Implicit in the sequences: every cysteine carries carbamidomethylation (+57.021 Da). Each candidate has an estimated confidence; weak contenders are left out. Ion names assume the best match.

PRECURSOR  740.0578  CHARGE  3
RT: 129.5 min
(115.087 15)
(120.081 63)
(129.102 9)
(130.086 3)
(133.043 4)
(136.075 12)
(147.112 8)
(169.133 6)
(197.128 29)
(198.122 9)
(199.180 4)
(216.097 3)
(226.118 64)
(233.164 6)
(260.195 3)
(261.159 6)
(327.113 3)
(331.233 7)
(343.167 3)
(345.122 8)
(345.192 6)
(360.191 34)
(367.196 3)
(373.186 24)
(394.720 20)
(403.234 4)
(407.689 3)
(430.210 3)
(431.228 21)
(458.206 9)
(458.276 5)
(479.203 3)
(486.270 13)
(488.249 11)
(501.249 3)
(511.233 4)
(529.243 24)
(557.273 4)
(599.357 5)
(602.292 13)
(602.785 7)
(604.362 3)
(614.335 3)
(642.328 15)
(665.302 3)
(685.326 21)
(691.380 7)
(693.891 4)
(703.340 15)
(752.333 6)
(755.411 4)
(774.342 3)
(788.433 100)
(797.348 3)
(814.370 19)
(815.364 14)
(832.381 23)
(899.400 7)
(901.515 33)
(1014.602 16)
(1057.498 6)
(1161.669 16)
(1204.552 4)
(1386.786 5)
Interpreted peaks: 120.08 = F immonium; 129.10 = y1-H2O; 130.09 = y1-NH3; 133.04 = C(cam) immonium; 136.08 = Y immonium; 147.11 = y1; 169.13 = a2; 197.13 = b2; 198.12 = internal-PQ-CO; 216.10 = internal-NT; 226.12 = internal-PQ; 233.16 = internal-FI-CO; 260.20 = y2; 261.16 = internal-FI; 327.11 = internal-PSC-H2O; 331.23 = y3; 345.12 = internal-PSC; 360.19 = b3; 373.19 = internal-PQF; 394.72 = y7 2+; 403.23 = a4; 431.23 = b4; 458.21 = internal-IPSC; 486.27 = internal-PQFI; 488.25 = b5; 529.24 = internal-PSCIA; 599.36 = internal-PQFII; 602.29 = b6; 642.33 = internal-PSCIAI; 685.33 = b7-H2O; 691.38 = y6; 693.89 = y12 2+; 703.34 = b7; 788.43 = y7; 814.37 = b8-H2O; 832.38 = b8; 901.52 = y8; 1014.60 = y9; 1057.50 = b10; 1161.67 = y10; 1204.55 = b11; 1386.79 = y12
Sequences that fit: {"[+26.0157]-LGYAGNTEPQFIIPSCIAIK": "85%", "another sequence or form": "15%"}
Monoisotopic mass: 2217.1504 Da; Error: +0.5 ppm; Explained intensity: 86%; Cleavages seen: 15 of 19; Species: Homo sapiens; Measured neutral mass: 2217.152 Da

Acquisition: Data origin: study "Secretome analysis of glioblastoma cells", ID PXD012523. The sample was sourced from Homo sapiens. Sample details: strain: LN308 glioblastoma cell line; material: conditioned medium (secretome); medium: serum-free DMEM; extract: ethanol-precipitated proteins, tryptic digest. Proteolytic enzyme: trypsin. Instrument: Q Exactive (fragmentation by HCD).